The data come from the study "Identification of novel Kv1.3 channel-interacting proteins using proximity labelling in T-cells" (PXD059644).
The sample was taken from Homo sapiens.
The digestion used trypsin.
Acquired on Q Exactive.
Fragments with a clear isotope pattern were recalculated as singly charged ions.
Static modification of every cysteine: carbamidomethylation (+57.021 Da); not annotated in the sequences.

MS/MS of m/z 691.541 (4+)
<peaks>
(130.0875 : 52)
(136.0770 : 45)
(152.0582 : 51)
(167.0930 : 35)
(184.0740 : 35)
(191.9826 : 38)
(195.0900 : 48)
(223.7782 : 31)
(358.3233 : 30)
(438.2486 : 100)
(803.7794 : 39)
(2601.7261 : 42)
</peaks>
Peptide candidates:
- VDSSSENSGSDWDSAPETMEDVGHPK | toss-up, 60%
Annotated peaks:
mz,ion
130.09,y1-NH3
438.25,y4